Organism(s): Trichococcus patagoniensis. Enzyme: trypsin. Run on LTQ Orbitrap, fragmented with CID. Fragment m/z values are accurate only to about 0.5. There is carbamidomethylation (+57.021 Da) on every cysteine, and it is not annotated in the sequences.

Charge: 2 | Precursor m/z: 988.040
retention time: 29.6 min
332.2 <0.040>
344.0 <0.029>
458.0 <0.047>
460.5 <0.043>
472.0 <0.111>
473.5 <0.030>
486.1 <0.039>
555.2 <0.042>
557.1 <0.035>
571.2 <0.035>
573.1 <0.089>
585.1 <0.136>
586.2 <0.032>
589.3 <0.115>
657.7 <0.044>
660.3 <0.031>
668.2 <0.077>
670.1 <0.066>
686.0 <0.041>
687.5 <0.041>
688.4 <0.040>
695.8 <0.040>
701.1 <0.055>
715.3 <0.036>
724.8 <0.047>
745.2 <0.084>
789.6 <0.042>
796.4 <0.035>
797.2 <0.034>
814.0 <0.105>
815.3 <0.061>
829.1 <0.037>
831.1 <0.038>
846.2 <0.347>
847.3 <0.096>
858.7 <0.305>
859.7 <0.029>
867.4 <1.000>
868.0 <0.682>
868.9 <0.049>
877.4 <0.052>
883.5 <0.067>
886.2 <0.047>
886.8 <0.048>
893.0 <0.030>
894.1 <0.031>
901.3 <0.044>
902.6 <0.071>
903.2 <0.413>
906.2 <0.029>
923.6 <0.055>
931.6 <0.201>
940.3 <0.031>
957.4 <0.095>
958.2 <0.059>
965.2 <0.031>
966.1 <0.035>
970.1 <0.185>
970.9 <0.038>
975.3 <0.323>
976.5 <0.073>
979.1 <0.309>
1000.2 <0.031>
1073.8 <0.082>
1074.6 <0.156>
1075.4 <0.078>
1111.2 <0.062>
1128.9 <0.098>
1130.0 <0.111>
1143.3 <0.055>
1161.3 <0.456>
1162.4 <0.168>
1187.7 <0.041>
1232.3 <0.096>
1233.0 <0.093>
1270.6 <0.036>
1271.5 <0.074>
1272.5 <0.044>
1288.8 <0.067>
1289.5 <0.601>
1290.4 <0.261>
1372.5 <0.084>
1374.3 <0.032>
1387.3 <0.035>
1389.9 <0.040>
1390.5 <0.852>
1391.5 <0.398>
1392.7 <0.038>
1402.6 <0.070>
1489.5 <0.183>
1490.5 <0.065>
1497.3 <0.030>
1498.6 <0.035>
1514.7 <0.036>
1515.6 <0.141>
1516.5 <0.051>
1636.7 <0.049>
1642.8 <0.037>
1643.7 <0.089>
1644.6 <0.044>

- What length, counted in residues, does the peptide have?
  Number of residues: 20.

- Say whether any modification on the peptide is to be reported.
  Negative.

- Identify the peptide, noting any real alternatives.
    IGAPFVTGASVEGTVEKQGK (confidence 0.99)

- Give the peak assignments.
  867.4 -> y17^2 | 1390.5 -> y14 | 1289.5 -> y13 | 1161.3 -> y11 | 903.2 -> y18^2 | 1391.5 -> y14 13C | 846.2 -> y8 | 975.3 -> y9 | 979.1 -> p-H2O^2 | 1290.4 -> y13 13C | 931.6 -> y19^2 | 1489.5 -> y15 | 1162.4 -> y11 13C | 1074.6 -> y10 | 1515.6 -> b16 | 585.1 -> b6 | 589.3 -> y5 | 814.0 -> b9 | 847.3 -> y8 13C | 1232.3 -> y12 | 957.4 -> y9-H2O | 1643.7 -> b17 | 745.2 -> y15^2 | 1372.5 -> y14-H2O | 1075.4 -> y10 13C | 668.2 -> b7-H2O | 1271.5 -> y13-H2O | 976.5 -> y9 13C | 670.1 -> y6-H2O | 1490.5 -> y15 13C | 1143.3 -> y11-H2O | 1516.5 -> b16 13C | 1636.7 -> y16 | 1644.6 -> b17 13C | 901.3 -> b10 | 486.1 -> b5 | 715.3 -> a8 | 796.4 -> b9-H2O | 571.2 -> y5-H2O | 557.1 -> a6 | 586.2 -> b6 13C | 1000.2 -> b11

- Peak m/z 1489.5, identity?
  m/z: 1489.5 | Ion: y15 | Description: the last 15 residues (VTGASVEGTVEKQGK), charge 1+